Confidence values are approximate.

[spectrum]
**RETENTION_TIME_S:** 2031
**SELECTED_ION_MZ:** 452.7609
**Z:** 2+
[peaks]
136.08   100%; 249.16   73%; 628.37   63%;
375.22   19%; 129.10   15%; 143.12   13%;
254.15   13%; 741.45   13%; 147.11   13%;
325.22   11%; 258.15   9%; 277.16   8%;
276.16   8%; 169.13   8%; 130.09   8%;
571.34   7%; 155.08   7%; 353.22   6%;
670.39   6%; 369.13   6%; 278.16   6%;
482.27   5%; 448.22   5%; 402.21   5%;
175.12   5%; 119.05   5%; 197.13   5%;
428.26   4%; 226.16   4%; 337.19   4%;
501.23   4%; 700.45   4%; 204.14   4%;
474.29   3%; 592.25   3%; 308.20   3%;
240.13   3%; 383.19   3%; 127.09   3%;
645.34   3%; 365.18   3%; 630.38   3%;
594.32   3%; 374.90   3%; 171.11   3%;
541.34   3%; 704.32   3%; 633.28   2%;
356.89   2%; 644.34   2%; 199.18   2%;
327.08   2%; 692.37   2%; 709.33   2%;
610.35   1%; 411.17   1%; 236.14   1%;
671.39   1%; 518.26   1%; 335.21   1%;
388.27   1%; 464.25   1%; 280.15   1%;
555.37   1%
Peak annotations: 147.11 [y1]; 276.16 [y2]; 375.22 [y3]; 474.29 [y4]; 571.34 [y5]; 628.37 [y6]; 741.45 [y7]; 277.16 [b2]; 129.10 [y1-H2O]; 130.09 [y1-NH3]; 258.15 [y2-H2O]; 610.35 [y6-H2O]; 249.16 [a2]; 127.09 [int. GP-CO]; 143.12 [int. LG-CO]; 155.08 [int. GP]; 169.13 [int. PV-CO]; 171.11 [int. LG]; 197.13 [int. PV]; 254.15 [int. GPV]; 353.22 [int. GPVV]; 136.08 [immonium Y]
Candidate peptides:
1) YLGPVVEK (99%)
Modified residues: none
Mass error: +0.7 ppm
Matched intensity: 74%
Cleavages seen: 7 of 7
Protein match: WD repeat and coiled-coil-containing protein (WDCP, Q9H6R7)
Protein positions: 610-617
Residues whose order the peaks leave open: none

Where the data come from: Species sampled: Homo sapiens. Fragmentation was carried out by HCD.